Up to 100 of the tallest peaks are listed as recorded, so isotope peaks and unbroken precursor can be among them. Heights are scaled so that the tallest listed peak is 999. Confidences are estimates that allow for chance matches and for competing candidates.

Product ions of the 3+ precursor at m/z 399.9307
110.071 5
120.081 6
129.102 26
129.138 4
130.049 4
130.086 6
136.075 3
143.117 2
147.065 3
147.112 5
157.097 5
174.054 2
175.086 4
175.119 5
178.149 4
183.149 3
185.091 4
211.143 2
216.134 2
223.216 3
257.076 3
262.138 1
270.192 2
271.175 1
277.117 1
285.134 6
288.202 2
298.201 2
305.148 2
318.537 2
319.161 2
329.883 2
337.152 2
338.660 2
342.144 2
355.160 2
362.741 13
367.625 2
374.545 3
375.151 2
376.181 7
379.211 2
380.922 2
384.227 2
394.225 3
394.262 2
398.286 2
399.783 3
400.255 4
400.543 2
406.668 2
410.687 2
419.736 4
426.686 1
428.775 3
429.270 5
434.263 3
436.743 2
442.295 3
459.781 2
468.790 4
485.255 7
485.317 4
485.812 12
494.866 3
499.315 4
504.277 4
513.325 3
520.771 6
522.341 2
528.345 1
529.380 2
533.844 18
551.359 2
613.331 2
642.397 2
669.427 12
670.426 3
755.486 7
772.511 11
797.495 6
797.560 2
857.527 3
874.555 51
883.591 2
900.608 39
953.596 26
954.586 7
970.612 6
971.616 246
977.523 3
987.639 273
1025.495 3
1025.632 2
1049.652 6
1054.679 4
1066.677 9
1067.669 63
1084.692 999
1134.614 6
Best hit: IPSKSRLKRL (99%)
Modified residues: none
Molecular formula: C53H100N18O13
Theoretical neutral mass: 1196.7717 Da
Mass error: -1.2 ppm
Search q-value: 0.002
Source protein: Chromatin assembly factor 1 subunit A (CHAF1A, Q13111)
Protein's organism: Homo sapiens
Measured neutral mass: 1196.770 Da
Stretches of unproven order: S5-R6, L7-K8
Fragment assignments: 157.097 -> PS-28 internal; 183.149 -> a2; 185.091 -> PS internal; 211.143 -> b2; 216.134 -> SK internal; 270.192 -> y2-18; 271.175 -> y2-17; 288.202 -> y2; 329.883 -> y8(3+); 398.286 -> y3-18; 442.295 -> y7-17(2+); 485.317 -> y8-18(2+); 485.812 -> y8-17(2+); 529.380 -> y4; 533.844 -> b9(2+); 755.486 -> y6-17; 772.511 -> y6; 900.608 -> y7; 970.612 -> y8-17; 987.639 -> y8; 1049.652 -> b9-17; 1066.677 -> b9; 1067.669 -> y9-17; 1084.692 -> y9

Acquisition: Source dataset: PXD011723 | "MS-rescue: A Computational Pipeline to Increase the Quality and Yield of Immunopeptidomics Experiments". Sample species: Homo sapiens. Experimental condition: strain: Jurkat; material: cells; health: T-cell acute lymphoblastic leukemia; treatment: lysis with Triton X-100; dose: 0.113% (w/v); detergent concentration: high relative to critical micelle concentration; extract: HLA class I immunoprecipitation (W6/32); fraction: pooled odd fractions. The workflow contained no protease digestion step. The instrument used was Orbitrap Fusion Lumos.